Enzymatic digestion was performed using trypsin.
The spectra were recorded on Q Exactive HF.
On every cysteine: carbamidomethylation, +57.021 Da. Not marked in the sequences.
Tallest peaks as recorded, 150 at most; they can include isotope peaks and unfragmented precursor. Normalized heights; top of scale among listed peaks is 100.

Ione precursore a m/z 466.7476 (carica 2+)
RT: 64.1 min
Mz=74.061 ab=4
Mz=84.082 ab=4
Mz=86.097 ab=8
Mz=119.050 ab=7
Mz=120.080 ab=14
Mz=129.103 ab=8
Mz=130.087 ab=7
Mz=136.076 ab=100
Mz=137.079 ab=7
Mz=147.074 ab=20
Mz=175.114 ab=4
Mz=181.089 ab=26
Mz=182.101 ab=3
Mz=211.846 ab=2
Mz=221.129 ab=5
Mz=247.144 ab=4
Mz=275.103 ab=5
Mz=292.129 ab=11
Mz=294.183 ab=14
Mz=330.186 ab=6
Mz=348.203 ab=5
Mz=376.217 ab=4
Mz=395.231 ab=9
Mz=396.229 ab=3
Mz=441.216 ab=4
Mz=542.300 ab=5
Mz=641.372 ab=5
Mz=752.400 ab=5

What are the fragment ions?
74.06 = imm(T); 84.08 = imm(K-NH3); 120.08 = imm(F); 129.10 = y1-H2O; 130.09 = y1-NH3; 136.08 = imm(Y); 137.08 = imm(Y) 13C; 247.14 = int VF; 275.10 = b2-NH3; 292.13 = b2; 294.18 = y2; 376.22 = y6-H2O 2+; 395.23 = y3; 542.30 = y4; 641.37 = y5; 752.40 = y6-NH3

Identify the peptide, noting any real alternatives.
YQVFTFK (0.99)

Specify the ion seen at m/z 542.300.
mz=542.300; ion=y4; description=the last 4 residues (FTFK), charge 1+

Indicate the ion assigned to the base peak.
The signal at m/z 136.076 corresponds to imm(Y), namely the immonium ion of tyrosine.